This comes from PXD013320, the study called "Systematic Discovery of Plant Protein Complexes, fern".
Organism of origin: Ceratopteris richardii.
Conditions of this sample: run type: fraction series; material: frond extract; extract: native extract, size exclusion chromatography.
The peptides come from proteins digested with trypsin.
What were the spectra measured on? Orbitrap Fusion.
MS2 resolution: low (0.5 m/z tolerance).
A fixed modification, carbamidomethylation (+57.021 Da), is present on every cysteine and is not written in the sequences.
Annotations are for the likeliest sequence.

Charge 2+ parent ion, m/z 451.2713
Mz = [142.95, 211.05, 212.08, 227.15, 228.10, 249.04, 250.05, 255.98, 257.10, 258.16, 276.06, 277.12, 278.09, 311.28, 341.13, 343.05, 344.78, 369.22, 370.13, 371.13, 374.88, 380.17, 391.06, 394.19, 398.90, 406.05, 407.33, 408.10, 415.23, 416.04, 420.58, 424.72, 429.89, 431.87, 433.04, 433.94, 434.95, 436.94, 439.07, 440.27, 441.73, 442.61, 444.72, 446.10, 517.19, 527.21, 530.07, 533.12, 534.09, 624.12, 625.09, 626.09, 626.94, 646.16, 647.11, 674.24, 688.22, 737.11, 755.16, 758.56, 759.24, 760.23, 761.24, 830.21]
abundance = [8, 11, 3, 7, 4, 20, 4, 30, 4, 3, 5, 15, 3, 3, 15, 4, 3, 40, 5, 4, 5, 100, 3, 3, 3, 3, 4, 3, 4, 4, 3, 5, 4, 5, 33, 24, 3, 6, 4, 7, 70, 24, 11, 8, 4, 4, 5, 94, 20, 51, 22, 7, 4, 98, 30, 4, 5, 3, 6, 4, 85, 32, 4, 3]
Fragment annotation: b2 (142.95), b3 (255.98), y2 (276.06), a4 (341.13), b4 (369.22), b4 iso1 (370.13), y7^2 (380.17), y4 (446.10), b6 (527.21), y5 (533.12), y5 iso1 (534.09), y6 (646.16), y6 iso1 (647.11), y7 (759.24), y7 iso1 (760.23)
Shortlist:
- AALISAVEK, probability 0.99
Elemental formula: C40H72N10O13
Calculated monoisotopic mass: 900.5280 Da
Explained intensity: 56%
Bonds covered: 6 of 8
Stretches of unproven order: E8-K9